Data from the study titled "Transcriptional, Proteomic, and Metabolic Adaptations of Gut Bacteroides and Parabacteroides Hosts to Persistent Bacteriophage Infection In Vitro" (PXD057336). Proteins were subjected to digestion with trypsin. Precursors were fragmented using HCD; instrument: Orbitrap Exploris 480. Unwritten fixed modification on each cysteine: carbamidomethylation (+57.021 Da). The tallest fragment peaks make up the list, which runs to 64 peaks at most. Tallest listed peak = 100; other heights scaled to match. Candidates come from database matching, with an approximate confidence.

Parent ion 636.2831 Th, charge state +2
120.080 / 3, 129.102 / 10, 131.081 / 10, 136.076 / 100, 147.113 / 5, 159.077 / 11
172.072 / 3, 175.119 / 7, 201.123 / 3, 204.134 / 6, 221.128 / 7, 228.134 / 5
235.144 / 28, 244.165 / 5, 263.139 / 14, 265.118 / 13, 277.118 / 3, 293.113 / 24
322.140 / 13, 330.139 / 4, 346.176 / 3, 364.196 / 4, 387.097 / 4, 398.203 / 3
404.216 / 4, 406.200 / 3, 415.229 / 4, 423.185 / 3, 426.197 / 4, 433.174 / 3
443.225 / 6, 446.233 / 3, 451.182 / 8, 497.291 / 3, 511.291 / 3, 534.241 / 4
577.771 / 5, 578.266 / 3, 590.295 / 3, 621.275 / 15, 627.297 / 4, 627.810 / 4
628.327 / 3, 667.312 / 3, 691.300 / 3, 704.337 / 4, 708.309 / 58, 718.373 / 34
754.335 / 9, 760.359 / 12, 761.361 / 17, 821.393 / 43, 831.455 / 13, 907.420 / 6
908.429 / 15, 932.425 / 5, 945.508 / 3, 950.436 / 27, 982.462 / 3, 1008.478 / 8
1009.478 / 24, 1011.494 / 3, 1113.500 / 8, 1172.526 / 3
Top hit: SAYELSSNNMR
Posterior probability: 90%
Elemental formula: C51H82N16O20S | Theoretical neutral mass: 1270.5612 Da | Precursor error: -7.5 ppm | Matched intensity: 53% | Precursor neutral mass: 1270.552 Da | Residues whose order the peaks leave open: S1-A2, N8-M10
Annotated peaks:
120.080 / 3 <?>, 129.102 / 10 <?>, 131.081 / 10 <a2>, 136.076 / 100 <Y immonium>, 147.113 / 5 <?>, 159.077 / 11 <b2>
172.072 / 3 <?>, 175.119 / 7 <y1>, 201.123 / 3 <internal-LS>, 204.134 / 6 <?>, 221.128 / 7 <?>, 228.134 / 5 <?>
235.144 / 28 <?>, 244.165 / 5 <?>, 263.139 / 14 <?>, 265.118 / 13 <internal-YE-CO>, 277.118 / 3 <?>, 293.113 / 24 <internal-YE>
322.140 / 13 <b3>, 330.139 / 4 <?>, 346.176 / 3 <?>, 364.196 / 4 <?>, 387.097 / 4 <?>, 398.203 / 3 <?>
404.216 / 4 <?>, 406.200 / 3 <internal-YEL>, 415.229 / 4 <?>, 423.185 / 3 <a4>, 426.197 / 4 <?>, 433.174 / 3 <b4-H2O>
443.225 / 6 <?>, 446.233 / 3 <?>, 451.182 / 8 <b4>, 497.291 / 3 <?>, 511.291 / 3 <?>, 534.241 / 4 <y4>
577.771 / 5 <?>, 578.266 / 3 <?>, 590.295 / 3 <?>, 621.275 / 15 <y5>, 627.297 / 4 <?>, 627.810 / 4 <?>
628.327 / 3 <?>, 667.312 / 3 <?>, 691.300 / 3 <?>, 704.337 / 4 <?>, 708.309 / 58 <y6>, 718.373 / 34 <?>
754.335 / 9 <?>, 760.359 / 12 <?>, 761.361 / 17 <?>, 821.393 / 43 <y7>, 831.455 / 13 <?>, 907.420 / 6 <?>
908.429 / 15 <?>, 932.425 / 5 <y8-H2O>, 945.508 / 3 <?>, 950.436 / 27 <y8>, 982.462 / 3 <?>, 1008.478 / 8 <?>
1009.478 / 24 <?>, 1011.494 / 3 <?>, 1113.500 / 8 <y9>, 1172.526 / 3 <?>